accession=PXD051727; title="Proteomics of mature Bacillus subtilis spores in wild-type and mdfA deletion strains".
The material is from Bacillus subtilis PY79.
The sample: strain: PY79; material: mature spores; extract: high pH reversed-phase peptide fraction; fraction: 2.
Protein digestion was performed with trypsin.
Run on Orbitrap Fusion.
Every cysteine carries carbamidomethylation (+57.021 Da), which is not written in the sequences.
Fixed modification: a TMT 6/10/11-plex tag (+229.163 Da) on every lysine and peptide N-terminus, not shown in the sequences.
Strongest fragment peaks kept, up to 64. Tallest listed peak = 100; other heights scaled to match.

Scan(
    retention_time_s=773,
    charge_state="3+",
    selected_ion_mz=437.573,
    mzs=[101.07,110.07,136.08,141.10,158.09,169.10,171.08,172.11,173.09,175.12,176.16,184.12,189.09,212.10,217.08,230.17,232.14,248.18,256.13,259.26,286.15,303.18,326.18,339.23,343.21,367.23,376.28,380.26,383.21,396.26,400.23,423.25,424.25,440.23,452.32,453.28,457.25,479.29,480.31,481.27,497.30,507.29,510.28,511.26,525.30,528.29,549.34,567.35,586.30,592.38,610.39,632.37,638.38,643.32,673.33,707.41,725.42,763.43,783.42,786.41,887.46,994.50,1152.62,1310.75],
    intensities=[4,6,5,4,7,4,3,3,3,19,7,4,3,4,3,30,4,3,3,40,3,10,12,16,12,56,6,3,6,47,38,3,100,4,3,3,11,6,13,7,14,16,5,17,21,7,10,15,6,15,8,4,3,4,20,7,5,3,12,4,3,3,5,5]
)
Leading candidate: HISTDQPAGR, 0.99
Mods: only the fixed ones
Molecular formula: C52[13C]4H92N17[15N]O18
Calculated mass: 1309.6942 Da
Backbone bonds with an ion: 9 of 9
Protein: GTP cyclohydrolase 1 type 2 homolog (yqfO, P54472)
Stretches of unproven order: none
Peak assignments: 101.07 Imm-Q; 110.07 Imm-H; 158.09 y1-NH3; 175.12 y1; 184.12 b1++; 230.17 whole tag; 232.14 y2; 286.15 y3-NH3; 303.18 y3; 339.23 a1; 367.23 b1; 383.21 y4-NH3; 400.23 y4; 452.32 a2; 480.31 b2; 511.26 y5-NH3; 528.29 y5; 549.34 b3-H2O; 567.35 b3; 643.32 y6; 783.42 b5